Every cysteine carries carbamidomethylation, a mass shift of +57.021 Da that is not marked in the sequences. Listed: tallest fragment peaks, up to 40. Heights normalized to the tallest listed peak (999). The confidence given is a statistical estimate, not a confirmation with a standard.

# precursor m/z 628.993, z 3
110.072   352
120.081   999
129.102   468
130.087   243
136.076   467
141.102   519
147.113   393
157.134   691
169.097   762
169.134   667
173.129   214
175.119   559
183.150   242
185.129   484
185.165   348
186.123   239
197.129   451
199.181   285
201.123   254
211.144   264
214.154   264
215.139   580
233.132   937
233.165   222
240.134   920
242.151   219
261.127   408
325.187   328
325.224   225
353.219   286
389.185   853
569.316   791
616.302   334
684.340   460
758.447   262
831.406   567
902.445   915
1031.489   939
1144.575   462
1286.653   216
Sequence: M[Oxidation]LQLPAALEAFDSHGLR
Confidence: 0.99
Explained intensity: 73%
Bond coverage: 10 of 16
Measured neutral mass: 1883.957 Da
Order not shown by the fragments: M1-L2, L4-P5, S13-L16
Matched peaks: 175.12 = y1; 569.32 = y5; 684.34 = y6; 831.41 = y7; 902.45 = y8; 1031.49 = y9; 1144.58 = y10; 1286.65 = y12; 261.13 = b2; 389.19 = b3; 197.13 = b2-CH4SO; 325.19 = b3-CH4SO; 233.13 = a2; 141.10 = internal PA-CO; 157.13 = internal AL-CO; 169.10 = internal PA; 183.15 = internal LP-CO; 185.13 = internal AL; 211.14 = internal LP; 214.15 = internal LQ-CO; 240.13 = internal PAA; 242.15 = internal LQ; 353.22 = internal LPAA; 110.07 = immonium H; 120.08 = immonium F

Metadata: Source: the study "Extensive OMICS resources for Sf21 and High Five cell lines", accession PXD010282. The study covers Spodoptera frugiperda and Trichoplusia ni. Experimental condition: strain: Sf21; material: cells; extract: tryptic peptides, high pH reversed-phase prefractionated; method: MaxQuant Andromeda peak list, HCD FTMS. The proteins underwent trypsin digestion. Fragments with a clear isotope pattern were recalculated as singly charged ions.